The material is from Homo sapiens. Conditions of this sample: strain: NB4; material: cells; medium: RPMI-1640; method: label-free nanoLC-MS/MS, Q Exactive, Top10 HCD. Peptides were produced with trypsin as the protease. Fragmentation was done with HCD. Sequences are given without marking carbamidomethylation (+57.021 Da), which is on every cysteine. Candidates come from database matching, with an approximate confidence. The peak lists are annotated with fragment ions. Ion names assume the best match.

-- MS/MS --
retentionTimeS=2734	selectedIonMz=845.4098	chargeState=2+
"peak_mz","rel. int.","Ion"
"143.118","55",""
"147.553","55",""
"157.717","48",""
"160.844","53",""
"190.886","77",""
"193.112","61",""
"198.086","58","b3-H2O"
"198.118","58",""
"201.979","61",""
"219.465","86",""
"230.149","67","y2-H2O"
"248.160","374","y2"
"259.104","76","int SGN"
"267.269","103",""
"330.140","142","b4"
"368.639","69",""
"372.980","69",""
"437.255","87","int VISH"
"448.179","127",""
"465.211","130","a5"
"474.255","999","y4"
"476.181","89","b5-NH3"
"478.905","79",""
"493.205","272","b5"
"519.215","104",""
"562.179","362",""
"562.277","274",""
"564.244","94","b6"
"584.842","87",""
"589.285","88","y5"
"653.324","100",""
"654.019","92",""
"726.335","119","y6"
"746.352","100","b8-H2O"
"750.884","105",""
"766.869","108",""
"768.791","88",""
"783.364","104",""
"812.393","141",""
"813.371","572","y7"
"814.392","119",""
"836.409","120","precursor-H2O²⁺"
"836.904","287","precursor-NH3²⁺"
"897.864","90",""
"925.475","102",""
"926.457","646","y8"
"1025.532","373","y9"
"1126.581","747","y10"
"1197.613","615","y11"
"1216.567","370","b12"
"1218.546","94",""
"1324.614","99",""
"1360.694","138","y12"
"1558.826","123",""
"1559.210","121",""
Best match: ASGNYATVISHN[+0.9840]PETK [confident]
Modifications: deamidation on N12 | Molecular formula: C72H112N20O27 | Error: +2.6 ppm | Intensity explained: 66% | From protein: Large ribosomal subunit protein uL2 (RPL8, P62917) | Residues: 129-144 | Species: Homo sapiens | Precursor neutral mass: 1688.805 Da